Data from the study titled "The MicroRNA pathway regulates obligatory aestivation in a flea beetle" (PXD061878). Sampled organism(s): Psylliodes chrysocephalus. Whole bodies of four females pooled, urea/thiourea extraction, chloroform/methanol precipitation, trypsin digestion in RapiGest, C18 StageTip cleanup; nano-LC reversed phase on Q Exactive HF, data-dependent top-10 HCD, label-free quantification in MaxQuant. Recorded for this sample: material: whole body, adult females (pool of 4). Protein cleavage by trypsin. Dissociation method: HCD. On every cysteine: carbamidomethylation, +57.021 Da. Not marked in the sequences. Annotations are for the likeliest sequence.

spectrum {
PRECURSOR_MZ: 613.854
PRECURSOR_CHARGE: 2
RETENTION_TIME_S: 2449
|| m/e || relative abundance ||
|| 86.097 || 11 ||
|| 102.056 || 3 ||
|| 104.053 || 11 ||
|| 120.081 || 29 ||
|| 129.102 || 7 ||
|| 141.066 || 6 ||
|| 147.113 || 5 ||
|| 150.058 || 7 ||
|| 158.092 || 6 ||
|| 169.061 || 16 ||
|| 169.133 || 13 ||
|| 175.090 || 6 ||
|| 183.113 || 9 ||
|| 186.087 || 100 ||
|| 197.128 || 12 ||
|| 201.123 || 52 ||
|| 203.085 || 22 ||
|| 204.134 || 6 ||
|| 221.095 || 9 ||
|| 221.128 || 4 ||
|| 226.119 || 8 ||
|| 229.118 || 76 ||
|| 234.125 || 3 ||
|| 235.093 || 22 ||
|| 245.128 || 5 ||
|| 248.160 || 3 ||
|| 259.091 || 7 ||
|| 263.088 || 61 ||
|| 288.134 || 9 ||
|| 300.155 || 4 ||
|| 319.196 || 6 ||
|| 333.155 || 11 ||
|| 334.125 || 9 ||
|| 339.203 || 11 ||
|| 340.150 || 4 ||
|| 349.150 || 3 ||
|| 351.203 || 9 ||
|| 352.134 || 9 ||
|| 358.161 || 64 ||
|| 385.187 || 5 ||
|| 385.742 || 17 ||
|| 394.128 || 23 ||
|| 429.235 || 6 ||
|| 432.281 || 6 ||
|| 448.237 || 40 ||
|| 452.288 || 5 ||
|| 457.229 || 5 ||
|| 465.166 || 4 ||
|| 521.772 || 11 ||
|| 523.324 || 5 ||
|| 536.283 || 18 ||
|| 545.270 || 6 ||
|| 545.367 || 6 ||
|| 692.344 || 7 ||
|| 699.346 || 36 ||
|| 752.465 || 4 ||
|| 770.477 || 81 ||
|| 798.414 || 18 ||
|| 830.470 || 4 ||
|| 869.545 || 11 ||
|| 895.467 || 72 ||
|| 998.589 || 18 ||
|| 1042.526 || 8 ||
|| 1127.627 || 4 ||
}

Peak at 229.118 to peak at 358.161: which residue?
The peaks are 129.043 apart, matching glutamate (E) with residue mass 129.043.

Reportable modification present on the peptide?
None to report.

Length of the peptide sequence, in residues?
11 residues.

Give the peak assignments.
147.113 -> y1 +K, 248.160 -> y2 +T, 319.196 -> y3 +A, 432.281 -> y4 +L, 545.367 -> y5 +L, 770.477 -> y7 +PQ, 385.742 -> y7++, 869.545 -> y8 +V, 998.589 -> y9 +E, 1127.627 -> y10 +E, 229.118 -> b2 +VE, 358.161 -> b3 +E, 457.229 -> b4 +V, 129.102 -> y1-H2O, 752.465 -> y7-H2O, 340.150 -> b3-H2O, 201.123 -> a2, 429.235 -> a4, 339.203 -> internal PQL, 452.288 -> internal PQLL, 523.324 -> internal PQLLA, 86.097 -> immonium L/I, 102.056 -> immonium E

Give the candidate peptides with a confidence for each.
VEEVPQLLATK (prob. 0.99)

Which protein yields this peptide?
NADH dehydrogenase [ubiquinone] 1 beta subcomplex subunit 3 (PSYICH_LOCUS14807, A0A9P0DAB4), residues 23 to 33.